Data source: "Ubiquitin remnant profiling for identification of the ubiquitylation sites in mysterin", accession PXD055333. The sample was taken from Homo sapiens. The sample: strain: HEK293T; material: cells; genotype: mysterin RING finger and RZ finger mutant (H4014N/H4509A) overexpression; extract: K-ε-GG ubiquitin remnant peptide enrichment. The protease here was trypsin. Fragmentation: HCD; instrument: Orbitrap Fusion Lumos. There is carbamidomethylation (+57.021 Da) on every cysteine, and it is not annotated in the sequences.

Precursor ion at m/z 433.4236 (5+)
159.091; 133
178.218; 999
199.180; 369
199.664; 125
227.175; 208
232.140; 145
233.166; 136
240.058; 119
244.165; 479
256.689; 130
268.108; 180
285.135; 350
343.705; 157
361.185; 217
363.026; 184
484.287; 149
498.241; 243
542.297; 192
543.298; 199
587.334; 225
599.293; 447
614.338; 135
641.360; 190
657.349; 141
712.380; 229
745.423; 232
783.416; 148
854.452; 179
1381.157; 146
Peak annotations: 232.14 (y2 +GR) | 361.19 (y3 +E) | 498.24 (y4 +H) | 599.29 (y5 +T) | 712.38 (y6 +I) | 783.42 (y7 +A) | 854.45 (y8 +A) | 227.18 (b2 +LL) | 199.18 (a2)
Peptide: LLFHPNCGQK(+114.04)AAITHEGR
Probability: 90%
PTMs: a diglycine remnant of ubiquitin on K10; Calculated mass: 2162.0803 Da; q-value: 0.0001; Source protein: Neuralized-like protein 4 (NEURL4, Q96JN8); Location: 521-538; Organism: Homo sapiens; Neutral mass: 2162.082 Da; Stretches of unproven order: F3-K10, G17-R18